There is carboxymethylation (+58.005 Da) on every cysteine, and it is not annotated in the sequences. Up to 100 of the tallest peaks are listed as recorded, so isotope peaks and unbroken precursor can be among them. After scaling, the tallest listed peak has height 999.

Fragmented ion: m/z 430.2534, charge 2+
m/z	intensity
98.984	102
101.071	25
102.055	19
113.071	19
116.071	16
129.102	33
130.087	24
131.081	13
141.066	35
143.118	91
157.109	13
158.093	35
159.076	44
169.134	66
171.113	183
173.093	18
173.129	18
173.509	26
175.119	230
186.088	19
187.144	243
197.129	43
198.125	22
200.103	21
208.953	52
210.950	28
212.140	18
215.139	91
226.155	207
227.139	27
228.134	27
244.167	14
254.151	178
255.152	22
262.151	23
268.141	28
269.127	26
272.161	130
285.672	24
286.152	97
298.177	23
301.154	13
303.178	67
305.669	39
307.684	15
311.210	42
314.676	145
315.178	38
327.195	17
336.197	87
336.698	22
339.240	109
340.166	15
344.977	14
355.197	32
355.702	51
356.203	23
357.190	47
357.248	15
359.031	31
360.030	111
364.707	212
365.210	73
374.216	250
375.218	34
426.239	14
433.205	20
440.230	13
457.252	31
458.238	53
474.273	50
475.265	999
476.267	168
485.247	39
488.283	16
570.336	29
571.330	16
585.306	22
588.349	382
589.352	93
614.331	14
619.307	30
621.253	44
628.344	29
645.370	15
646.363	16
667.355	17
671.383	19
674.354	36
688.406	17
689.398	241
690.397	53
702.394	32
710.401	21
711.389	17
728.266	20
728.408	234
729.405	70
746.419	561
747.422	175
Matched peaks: 101.071 = immonium Q, 131.081 = internal GT-28, 141.066 = internal GT-18, 143.118 = a2, 157.109 = y1-18, 158.093 = y1-17, 159.076 = internal GT, 171.113 = b2, 173.093 = internal TA, 175.119 = y1, 187.144 = internal TL-28, 197.129 = internal TL-18, 200.103 = internal AQ, 215.139 = internal TL, 244.167 = a3, 254.151 = b3-18, 255.152 = b3-18 M+1, 272.161 = b3, 285.672 = y5-18(2+), 286.152 = y2-17, 301.154 = internal TAQ, 303.178 = y2, 336.197 = y6-18(2+), 336.698 = y6-18(2+) M+1, 356.203 = y3-18, 357.190 = y3-17, 364.707 = y7-18(2+), 365.210 = y7-18(2+) M+1, 374.216 = y3, 375.218 = y3 M+1, 457.252 = y4-18, 458.238 = y4-17, 475.265 = y4, 476.267 = y4 M+1, 570.336 = y5-18, 588.349 = y5, 589.352 = y5 M+1, 671.383 = y6-18, 689.398 = y6, 690.397 = y6 M+1, 728.408 = y7-18, 729.405 = y7-18 M+1, 746.419 = y7, 747.422 = y7 M+1
Call: LGTLTAQR (high, 99%)
Monoisotopic mass: 858.4923 Da
Bonds covered: 7 of 7
Protein match: F-actin cross-linking protein (MEDL_7186, A0A8S3Q5J1)
Location: 483-490
Taxon: Mytilus edulis
Neutral mass: 858.492 Da

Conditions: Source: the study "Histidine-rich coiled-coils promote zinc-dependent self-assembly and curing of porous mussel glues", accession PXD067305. Source species: Mytilus edulis. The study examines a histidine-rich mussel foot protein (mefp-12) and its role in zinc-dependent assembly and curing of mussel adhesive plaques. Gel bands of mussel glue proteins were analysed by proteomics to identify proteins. Protein digestion was performed with trypsin. Note that the instrument was Orbitrap Fusion.